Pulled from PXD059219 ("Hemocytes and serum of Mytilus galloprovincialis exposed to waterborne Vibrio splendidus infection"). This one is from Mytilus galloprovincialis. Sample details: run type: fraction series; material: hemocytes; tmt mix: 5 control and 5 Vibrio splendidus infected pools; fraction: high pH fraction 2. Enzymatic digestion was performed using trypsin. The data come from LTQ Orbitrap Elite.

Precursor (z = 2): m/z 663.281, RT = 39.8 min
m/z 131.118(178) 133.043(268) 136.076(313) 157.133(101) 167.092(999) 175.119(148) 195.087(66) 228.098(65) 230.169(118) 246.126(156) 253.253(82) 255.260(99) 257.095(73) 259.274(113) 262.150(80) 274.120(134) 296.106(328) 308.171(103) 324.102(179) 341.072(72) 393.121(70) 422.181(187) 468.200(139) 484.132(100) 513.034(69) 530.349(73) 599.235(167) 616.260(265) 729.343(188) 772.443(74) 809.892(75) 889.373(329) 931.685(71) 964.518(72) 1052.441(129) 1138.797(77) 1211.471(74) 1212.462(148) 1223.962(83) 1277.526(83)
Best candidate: IC(cam)YC(cam)LH(cam)C(cam)SR [0.90]
Monoisotopic mass: 1324.5475 Da; Bonds covered: 8 of 8; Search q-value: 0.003; Precursor neutral mass: 1324.547 Da; Order not fixed by the main ion series: none
Assigned peaks: 889.373 is y_6, 136.076 is imm Y, 133.043 is imm C(cam), 616.260 is y_4, 729.343 is y_5, 422.181 is y_3, 599.235 is y_4-NH3, 246.126 is a_2, 1212.462 is y_8, 175.119 is y_1, 468.200 is int(C(cam)LH(cam)), 274.120 is b_2, 1052.441 is y_7, 484.132 is int(C(cam)YC(cam)), 262.150 is y_2